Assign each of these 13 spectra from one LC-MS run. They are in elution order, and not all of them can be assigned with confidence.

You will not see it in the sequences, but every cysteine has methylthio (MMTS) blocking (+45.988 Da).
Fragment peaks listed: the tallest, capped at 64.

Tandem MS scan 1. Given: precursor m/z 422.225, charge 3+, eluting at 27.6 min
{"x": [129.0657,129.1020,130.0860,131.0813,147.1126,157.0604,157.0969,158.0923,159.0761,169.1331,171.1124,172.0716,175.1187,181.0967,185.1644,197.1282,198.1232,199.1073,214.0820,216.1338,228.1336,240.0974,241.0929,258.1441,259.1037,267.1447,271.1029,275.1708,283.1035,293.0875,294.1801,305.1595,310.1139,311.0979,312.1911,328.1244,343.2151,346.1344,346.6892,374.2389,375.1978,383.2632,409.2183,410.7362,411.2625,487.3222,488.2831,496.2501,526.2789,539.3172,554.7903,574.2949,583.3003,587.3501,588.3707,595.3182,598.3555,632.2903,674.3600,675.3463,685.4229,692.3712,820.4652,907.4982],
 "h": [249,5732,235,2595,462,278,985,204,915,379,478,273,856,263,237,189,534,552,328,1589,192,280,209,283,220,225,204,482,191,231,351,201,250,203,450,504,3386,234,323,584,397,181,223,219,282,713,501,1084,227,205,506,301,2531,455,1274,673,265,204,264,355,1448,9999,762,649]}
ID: VGGGSSKPVSSFR, very strong
Assigned peaks: a2 129.1020; b2 157.0969; y1-NH3 158.0923; PV-CO internal 169.1331; GGG internal 172.0716; y1 175.1187; PV internal 197.1282; SK-H2O internal 198.1232; SK internal 216.1338; GGGS internal 259.1037; y2-NH3 305.1595; y6^2+ 346.6892; y3 409.2183; y7^2+ 410.7362; y4 496.2501; y10^2+ 526.2789; y11^2+ 554.7903; y12-H2O^2+ 574.2949; y12^2+ 583.3003; y5 595.3182; y6-H2O 674.3600; y6-NH3 675.3463; y6 692.3712; y7 820.4652; y8 907.4982

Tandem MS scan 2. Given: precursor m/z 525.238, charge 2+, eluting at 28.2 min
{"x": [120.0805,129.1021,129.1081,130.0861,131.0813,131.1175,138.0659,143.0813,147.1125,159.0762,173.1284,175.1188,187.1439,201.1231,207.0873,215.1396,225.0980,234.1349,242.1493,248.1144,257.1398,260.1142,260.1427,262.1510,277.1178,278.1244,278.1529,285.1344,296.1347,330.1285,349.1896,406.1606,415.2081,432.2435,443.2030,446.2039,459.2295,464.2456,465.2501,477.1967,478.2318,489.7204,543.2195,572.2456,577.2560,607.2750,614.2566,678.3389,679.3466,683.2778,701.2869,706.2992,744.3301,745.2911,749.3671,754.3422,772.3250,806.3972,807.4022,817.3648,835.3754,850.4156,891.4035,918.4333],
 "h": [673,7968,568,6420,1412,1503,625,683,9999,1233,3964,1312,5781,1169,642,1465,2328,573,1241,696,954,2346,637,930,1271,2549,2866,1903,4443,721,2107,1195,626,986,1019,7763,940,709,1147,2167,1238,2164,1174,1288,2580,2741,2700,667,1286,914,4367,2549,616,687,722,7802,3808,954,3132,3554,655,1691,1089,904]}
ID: ASHFEEAMK, very strong
Assigned peaks: immonium F 120.0805; y1-H2O 129.1021; y1-NH3 130.0861; a2 131.0813; y1 147.1125; b2 159.0762; SH-H2O internal 207.0873; SH internal 225.0980; HF-CO internal 257.1398; y2-H2O 260.1427; FE internal 277.1178; b3-H2O 278.1244; y2 278.1529; HF internal 285.1344; b3 296.1347; EEA internal 330.1285; y3 349.1896; FEE internal 406.1606; a4 415.2081; b4 443.2030; y7^2+ 446.2039; FEEA internal 477.1967; y4 478.2318; y8^2+ 489.7204; HFEE internal 543.2195; b5 572.2456; y5 607.2750; b6-H2O 683.2778; b6 701.2869; a7 744.3301; y6 754.3422; b7 772.3250; y7 891.4035

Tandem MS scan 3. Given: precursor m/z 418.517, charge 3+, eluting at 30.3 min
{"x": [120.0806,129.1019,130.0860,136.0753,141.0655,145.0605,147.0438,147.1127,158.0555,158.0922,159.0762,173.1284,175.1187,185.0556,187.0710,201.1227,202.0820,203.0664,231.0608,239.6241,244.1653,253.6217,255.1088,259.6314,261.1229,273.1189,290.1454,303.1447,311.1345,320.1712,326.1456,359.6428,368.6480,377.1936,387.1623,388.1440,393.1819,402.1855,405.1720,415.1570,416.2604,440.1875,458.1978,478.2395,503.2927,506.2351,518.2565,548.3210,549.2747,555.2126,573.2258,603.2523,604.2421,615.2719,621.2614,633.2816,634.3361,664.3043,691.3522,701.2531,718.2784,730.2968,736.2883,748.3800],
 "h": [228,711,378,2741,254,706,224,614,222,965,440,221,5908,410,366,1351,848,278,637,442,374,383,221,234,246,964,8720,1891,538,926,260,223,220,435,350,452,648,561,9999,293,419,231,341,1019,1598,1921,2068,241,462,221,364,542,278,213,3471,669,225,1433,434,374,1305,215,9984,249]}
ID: YRGEDDLDDR, very strong
Assigned peaks: immonium Y 136.0753; y1-NH3 158.0922; GE-CO internal 159.0762; y1 175.1187; GE internal 187.0710; DD-CO internal 203.0664; DD internal 231.0608; b4^2+ 253.6217; y4^2+ 259.6314; y2-NH3 273.1189; y2 290.1454; b2-NH3 303.1447; b5^2+ 311.1345; b2 320.1712; b6-H2O^2+ 359.6428; b6^2+ 368.6480; b3 377.1936; y3-H2O 387.1623; y3-NH3 388.1440; y3 405.1720; RGED internal 458.1978; a4 478.2395; b4 506.2351; y4 518.2565; b5-H2O 603.2523; y5-H2O 615.2719; b5 621.2614; y5 633.2816; b6-H2O 718.2784; y6-H2O 730.2968; b6 736.2883

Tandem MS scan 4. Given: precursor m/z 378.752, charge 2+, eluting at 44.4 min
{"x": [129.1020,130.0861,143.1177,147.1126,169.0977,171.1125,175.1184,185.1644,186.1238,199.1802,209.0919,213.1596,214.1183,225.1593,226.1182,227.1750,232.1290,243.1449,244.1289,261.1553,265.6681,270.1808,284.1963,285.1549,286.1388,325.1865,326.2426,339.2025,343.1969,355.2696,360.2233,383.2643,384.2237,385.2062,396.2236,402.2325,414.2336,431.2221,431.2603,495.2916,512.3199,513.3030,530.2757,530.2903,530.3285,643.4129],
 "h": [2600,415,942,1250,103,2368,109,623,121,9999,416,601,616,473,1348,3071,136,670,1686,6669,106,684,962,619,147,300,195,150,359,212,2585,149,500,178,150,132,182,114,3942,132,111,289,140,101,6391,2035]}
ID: LLVAVNK, moderate; else LIVAVNK, very weak
Assigned peaks, taking the likeliest candidate: y1-H2O 129.1020; y1-NH3 130.0861; VA-CO internal 143.1177; y1 147.1126; VA internal 171.1125; LV-CO internal 185.1644; VN-CO internal 186.1238; a2 199.1802; LV internal 213.1596; VN internal 214.1183; b2 227.1750; y2-H2O 243.1449; y2-NH3 244.1289; y2 261.1553; y5^2+ 265.6681; VAV internal 270.1808; LVA internal 284.1963; AVN internal 285.1549; b3 326.2426; y3-NH3 343.1969; y3 360.2233; LVAV internal 383.2643; VAVN internal 384.2237; y4-NH3 414.2336; y4 431.2603; y5-NH3 513.3030; y5 530.3285; y6 643.4129

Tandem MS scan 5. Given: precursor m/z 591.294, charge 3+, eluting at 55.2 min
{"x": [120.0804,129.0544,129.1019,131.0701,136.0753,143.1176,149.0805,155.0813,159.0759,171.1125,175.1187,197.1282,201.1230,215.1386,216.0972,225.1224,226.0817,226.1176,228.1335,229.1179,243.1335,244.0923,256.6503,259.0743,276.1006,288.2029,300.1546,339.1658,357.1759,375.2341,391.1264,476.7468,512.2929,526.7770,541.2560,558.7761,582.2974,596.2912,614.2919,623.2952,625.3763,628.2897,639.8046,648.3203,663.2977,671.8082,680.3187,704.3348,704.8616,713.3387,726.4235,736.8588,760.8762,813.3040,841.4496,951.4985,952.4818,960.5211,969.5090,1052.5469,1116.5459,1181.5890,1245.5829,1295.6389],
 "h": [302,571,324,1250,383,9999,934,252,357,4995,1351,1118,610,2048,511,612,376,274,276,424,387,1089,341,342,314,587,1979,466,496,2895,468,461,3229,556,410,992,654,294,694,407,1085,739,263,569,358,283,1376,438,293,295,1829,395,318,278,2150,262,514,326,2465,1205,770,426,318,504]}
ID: AVEINEM[Oxidation]QDTIHSLR, very strong
Assigned peaks: a2 143.1176; b2 171.1125; y1 175.1187; TI-H2O internal 197.1282; SL internal 201.1230; TI internal 215.1386; NE-CO internal 216.0972; EI-H2O internal 225.1224; NE-H2O internal 226.0817; IN internal 228.1335; VE internal 229.1179; EI internal 243.1335; NE internal 244.0923; y4^2+ 256.6503; M[Oxidation]Q internal 276.1006; y2 288.2029; b3 300.1546; EIN-H2O internal 339.1658; EIN internal 357.1759; y3 375.2341; NEM[Oxidation] internal 391.1264; y8-NH3^2+ 476.7468; y4 512.2929; y9-CH4SO^2+ 526.7770; y9^2+ 558.7761; y10-H2O^2+ 614.2919; y10^2+ 623.2952; y5 625.3763; y11-CH4SO^2+ 648.3203; y11-NH3^2+ 671.8082; y11^2+ 680.3187; y12-CH4SO^2+ 704.8616; y6 726.4235; y12^2+ 736.8588; y7 841.4496; y8-H2O 951.4985; y8-NH3 952.4818; y8 969.5090; y9-CH4SO 1052.5469; y9 1116.5459; y10-CH4SO 1181.5890; y10 1245.5829; y11-CH4SO 1295.6389

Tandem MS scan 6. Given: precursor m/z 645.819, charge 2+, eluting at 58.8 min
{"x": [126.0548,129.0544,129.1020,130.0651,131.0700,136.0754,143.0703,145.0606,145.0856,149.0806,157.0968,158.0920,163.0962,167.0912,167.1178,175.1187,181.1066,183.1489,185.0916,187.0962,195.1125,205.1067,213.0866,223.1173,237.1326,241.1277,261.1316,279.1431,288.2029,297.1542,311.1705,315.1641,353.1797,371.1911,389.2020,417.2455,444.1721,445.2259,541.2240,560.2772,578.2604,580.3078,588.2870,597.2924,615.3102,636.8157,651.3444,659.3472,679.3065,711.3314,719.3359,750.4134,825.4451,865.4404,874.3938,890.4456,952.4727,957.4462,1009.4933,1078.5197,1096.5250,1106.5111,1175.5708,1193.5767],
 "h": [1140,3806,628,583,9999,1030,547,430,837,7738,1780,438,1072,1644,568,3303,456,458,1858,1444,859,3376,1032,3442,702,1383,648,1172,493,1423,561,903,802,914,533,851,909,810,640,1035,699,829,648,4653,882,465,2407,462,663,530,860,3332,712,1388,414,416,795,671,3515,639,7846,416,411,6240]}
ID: PPSGSDVAYLER, very strong
Assigned peaks: immonium Y 136.0754; SG internal 145.0606; PS-CO internal 157.0968; y1-NH3 158.0920; a2 167.1178; y1 175.1187; PS internal 185.0916; b2 195.1125; y3 417.2455; PSGSD internal 444.1721; b6 541.2240; y4 580.3078; y11-H2O^2+ 588.2870; y11^2+ 597.2924; precursor-H2O^2+ 636.8157; y5 651.3444; b8 711.3314; y6 750.4134; y7 865.4404; b9 874.3938; y8 952.4727; y9 1009.4933; y10-H2O 1078.5197; y10 1096.5250; y11-H2O 1175.5708; y11 1193.5767

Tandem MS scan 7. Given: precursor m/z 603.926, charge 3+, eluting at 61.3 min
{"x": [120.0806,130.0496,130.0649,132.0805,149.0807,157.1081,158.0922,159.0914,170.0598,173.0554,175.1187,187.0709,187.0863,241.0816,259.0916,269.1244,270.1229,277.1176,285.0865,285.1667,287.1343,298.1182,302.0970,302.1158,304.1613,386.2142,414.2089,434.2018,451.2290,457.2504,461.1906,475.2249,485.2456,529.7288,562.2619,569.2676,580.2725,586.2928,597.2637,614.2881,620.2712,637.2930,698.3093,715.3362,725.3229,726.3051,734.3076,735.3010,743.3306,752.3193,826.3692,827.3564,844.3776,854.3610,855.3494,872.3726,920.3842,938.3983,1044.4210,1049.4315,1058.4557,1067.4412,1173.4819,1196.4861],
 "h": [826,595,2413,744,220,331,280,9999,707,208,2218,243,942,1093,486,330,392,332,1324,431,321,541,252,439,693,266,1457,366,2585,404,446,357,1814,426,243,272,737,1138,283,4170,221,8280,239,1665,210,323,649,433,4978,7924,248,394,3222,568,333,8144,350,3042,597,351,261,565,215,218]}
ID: RQEAEEEWDGEFER, very strong
Assigned peaks: immonium F 120.0806; y1-H2O 157.1081; y1-NH3 158.0922; immonium W 159.0914; DG internal 173.0554; y1 175.1187; GE internal 187.0709; EE-H2O internal 241.0816; EE internal 259.0916; EF internal 277.1176; b2 285.1667; y2-NH3 287.1343; DGE internal 302.0970; WD internal 302.1158; y2 304.1613; a3 386.2142; b3 414.2089; y3-NH3 434.2018; y3 451.2290; a4 457.2504; y7-NH3^2+ 461.1906; b4 485.2456; b8^2+ 529.7288; y4-H2O 562.2619; y4 580.2725; a5 586.2928; b5-NH3 597.2637; b5 614.2881; y5-NH3 620.2712; y5 637.2930; a6 715.3362; b6-H2O 725.3229; b6-NH3 726.3051; y6-H2O 734.3076; b6 743.3306; y6 752.3193; a7 844.3776; b7-H2O 854.3610; b7-NH3 855.3494; b7 872.3726; y7-H2O 920.3842; y7 938.3983; y8-H2O 1049.4315; b8 1058.4557; y8 1067.4412; b9 1173.4819; y9 1196.4861

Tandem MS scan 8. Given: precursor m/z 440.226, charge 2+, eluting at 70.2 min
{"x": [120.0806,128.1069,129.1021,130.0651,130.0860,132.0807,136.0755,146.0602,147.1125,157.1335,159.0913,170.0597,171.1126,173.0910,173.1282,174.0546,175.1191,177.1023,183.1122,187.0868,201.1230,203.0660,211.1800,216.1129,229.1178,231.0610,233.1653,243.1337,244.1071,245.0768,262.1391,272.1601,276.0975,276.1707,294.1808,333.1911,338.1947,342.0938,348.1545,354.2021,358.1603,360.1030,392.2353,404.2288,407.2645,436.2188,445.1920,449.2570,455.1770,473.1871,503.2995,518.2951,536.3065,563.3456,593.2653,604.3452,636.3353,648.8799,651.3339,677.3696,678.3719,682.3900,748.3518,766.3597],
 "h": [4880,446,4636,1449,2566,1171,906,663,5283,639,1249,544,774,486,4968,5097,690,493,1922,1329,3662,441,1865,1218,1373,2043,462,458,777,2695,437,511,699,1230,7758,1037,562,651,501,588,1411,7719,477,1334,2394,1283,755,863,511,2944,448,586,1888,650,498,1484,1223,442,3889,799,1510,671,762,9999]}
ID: LDDELFK, very strong
Assigned peaks: immonium F 120.0806; y1-H2O 129.1021; y1-NH3 130.0860; y1 147.1125; a2 201.1230; DD-CO internal 203.0660; b2 229.1178; DD internal 231.0610; EL internal 243.1337; DE internal 245.0768; y2-H2O 276.1707; y2 294.1808; DDE-H2O internal 342.0938; DEL internal 358.1603; DDE internal 360.1030; y3 407.2645; a4 445.1920; b4-H2O 455.1770; b4 473.1871; y4-H2O 518.2951; y4 536.3065; y5 651.3339; y6-H2O 748.3518; y6 766.3597

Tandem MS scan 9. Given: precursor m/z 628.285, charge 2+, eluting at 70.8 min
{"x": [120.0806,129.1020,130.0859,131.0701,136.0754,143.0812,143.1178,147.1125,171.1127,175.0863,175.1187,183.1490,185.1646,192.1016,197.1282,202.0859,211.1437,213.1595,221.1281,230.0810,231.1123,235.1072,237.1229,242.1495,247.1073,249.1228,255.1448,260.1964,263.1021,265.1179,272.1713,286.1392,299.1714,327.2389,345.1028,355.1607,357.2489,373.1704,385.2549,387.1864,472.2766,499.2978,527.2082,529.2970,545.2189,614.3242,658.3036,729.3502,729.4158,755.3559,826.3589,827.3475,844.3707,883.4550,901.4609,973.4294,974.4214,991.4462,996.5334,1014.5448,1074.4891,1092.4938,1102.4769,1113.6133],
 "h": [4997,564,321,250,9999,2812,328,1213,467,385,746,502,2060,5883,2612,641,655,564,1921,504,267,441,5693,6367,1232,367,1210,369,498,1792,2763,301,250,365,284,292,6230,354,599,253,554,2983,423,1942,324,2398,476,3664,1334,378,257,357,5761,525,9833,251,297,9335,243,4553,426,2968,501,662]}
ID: YTFDDDNLPR, very strong
Assigned peaks: immonium F 120.0806; immonium Y 136.0754; y1 175.1187; LP-CO internal 183.1490; LP internal 211.1437; TF-CO internal 221.1281; TF-H2O internal 231.1123; FD-CO internal 235.1072; a2 237.1229; b2-H2O 247.1073; TF internal 249.1228; y2-NH3 255.1448; FD internal 263.1021; b2 265.1179; y2 272.1713; DDN internal 345.1028; y3 385.2549; y4 499.2978; b4 527.2082; y5 614.3242; y6 729.3502; y7-NH3 827.3475; y7 844.3707; y8-H2O 973.4294; y8-NH3 974.4214; y8 991.4462; y9-H2O 1074.4891; y9 1092.4938
Apparently also in the isolation window: AAVIGDTVGDPLK, charge 2, m/z 628.35; its peaks: b2 143.0812; y1 147.1125; b3 242.1495; y2 260.1964; y3 357.2489; y4 472.2766; y5 529.2970; y7 729.4158; y9 901.4609; y10 1014.5448; y11 1113.6133

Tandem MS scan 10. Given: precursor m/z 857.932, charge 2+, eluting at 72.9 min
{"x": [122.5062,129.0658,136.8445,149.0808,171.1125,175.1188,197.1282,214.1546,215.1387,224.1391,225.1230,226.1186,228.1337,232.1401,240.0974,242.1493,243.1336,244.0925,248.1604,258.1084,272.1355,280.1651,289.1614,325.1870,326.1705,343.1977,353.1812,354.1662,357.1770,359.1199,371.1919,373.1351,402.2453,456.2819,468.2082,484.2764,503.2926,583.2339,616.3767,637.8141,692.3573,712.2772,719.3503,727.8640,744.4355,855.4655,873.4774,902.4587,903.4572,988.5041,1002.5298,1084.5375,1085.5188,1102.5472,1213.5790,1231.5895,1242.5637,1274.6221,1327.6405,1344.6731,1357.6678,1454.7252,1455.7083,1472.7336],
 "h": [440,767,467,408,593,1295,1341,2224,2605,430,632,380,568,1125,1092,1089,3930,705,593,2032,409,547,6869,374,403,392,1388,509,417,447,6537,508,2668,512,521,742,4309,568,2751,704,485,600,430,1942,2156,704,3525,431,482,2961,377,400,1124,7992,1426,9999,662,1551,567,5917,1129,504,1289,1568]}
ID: IEQLENDEQLTIGGR, very strong
Assigned peaks: IG internal 171.1125; y1 175.1188; QL-CO internal 214.1546; a2 215.1387; b2-H2O 225.1230; IGG internal 228.1337; y2 232.1401; EQ-H2O internal 240.0974; QL internal 242.1493; b2 243.1336; EN internal 244.0925; EQ internal 258.1084; y3-NH3 272.1355; y3 289.1614; a3 343.1977; b3-H2O 353.1812; b3-NH3 354.1662; LEN internal 357.1770; END internal 359.1199; b3 371.1919; DEQ internal 373.1351; y4 402.2453; a4 456.2819; b4 484.2764; y5 503.2926; y6 616.3767; y13-H2O^2+ 727.8640; y7 744.4355; y8-H2O 855.4655; y8 873.4774; y9 988.5041; y10-H2O 1084.5375; y10-NH3 1085.5188; y10 1102.5472; y11-H2O 1213.5790; y11 1231.5895; y12-NH3 1327.6405; y12 1344.6731; y13-H2O 1454.7252; y13-NH3 1455.7083; y13 1472.7336

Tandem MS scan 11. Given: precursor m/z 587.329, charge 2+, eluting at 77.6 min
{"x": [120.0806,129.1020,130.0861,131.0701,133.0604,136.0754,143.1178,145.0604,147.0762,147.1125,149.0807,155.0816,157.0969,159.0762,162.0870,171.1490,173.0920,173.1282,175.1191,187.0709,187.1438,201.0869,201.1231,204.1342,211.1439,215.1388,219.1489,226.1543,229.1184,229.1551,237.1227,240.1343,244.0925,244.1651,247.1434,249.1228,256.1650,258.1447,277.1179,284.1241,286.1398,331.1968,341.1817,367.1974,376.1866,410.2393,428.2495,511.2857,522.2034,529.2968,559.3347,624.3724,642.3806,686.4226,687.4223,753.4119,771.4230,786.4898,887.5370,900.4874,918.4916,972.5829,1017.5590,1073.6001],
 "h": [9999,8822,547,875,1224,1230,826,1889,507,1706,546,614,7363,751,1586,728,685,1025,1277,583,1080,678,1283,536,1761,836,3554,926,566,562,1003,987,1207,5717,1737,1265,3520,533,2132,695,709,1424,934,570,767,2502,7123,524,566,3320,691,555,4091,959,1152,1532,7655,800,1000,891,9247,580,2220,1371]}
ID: GVVFELTPSPK, very strong
Assigned peaks: immonium F 120.0806; a2 129.1020; y1-NH3 130.0861; y1 147.1125; b2 157.0969; LT-CO internal 187.1438; LT internal 215.1388; VF-CO internal 219.1489; y2-H2O 226.1543; y2 244.1651; VF internal 247.1434; FE-CO internal 249.1228; b3 256.1650; FE internal 277.1179; TPS internal 286.1398; y3 331.1968; VFE internal 376.1866; y4-H2O 410.2393; y4 428.2495; y5-H2O 511.2857; y5 529.2968; y6-H2O 624.3724; y6 642.3806; y7-H2O 753.4119; y7 771.4230; y8-H2O 900.4874; y8 918.4916; y9 1017.5590

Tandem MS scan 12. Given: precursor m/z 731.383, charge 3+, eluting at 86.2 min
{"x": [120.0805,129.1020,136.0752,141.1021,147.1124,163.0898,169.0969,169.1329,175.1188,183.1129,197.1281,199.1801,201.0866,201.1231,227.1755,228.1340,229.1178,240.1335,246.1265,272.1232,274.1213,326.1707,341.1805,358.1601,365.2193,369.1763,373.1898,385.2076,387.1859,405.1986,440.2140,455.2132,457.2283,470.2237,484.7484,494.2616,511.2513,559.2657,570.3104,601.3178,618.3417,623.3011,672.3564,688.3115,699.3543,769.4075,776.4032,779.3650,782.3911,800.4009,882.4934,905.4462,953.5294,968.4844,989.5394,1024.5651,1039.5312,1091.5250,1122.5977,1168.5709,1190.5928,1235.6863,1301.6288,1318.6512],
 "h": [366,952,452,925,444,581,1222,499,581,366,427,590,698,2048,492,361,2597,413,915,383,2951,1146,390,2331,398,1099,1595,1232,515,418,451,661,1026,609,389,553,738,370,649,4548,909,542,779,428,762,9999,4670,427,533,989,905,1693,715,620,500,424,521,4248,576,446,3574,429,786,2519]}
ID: VEEVIETPAAEAAIPAPVEEK, very strong
Assigned peaks: y1-H2O 129.1020; PA-CO internal 141.1021; y1 147.1124; PA internal 169.0969; PV-CO internal 169.1329; PV internal 197.1281; AE internal 201.0866; a2 201.1231; b2 229.1178; PAA internal 240.1335; AAE internal 272.1232; PVE internal 326.1707; TPAA internal 341.1805; b3 358.1601; PAPV internal 365.2193; PAAE internal 369.1763; y7^2+ 385.2076; y3-H2O 387.1859; y3 405.1986; PAAEA internal 440.2140; PVEE internal 455.2132; b4 457.2283; PAPVE internal 494.2616; PAAEAA internal 511.2513; b5 570.3104; y5 601.3178; PAPVEE internal 623.3011; y6 672.3564; b6 699.3543; y7 769.4075; b7-H2O 782.3911; b7 800.4009; y8 882.4934; y9 953.5294; b9 968.4844; y10 1024.5651; b10 1039.5312; b11 1168.5709

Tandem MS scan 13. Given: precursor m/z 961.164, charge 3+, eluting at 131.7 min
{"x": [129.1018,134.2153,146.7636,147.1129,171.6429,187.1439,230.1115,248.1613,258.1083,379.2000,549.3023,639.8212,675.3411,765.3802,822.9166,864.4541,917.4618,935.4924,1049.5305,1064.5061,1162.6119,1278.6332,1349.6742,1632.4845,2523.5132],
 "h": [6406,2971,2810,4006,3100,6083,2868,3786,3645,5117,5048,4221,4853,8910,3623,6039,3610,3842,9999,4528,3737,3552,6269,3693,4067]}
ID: LTAFKPFESAADALEQINAVSEGIMTK, strong
Assigned peaks: y1-H2O 129.1018; y1 147.1129; a2 187.1439; SAA internal 230.1115; y2 248.1613; EQ internal 258.1083; y3 379.2000; y5 549.3023; b12^2+ 639.8212; b13^2+ 675.3411; y7 765.3802; y8 864.4541; y9 935.4924; y10 1049.5305; y11 1162.6119; b12 1278.6332; b13 1349.6742

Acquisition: organism=Marchantia polymorpha. The protease here was trypsin. For these measurements the instrument was Orbitrap Exploris 480 and fragmentation was done by HCD.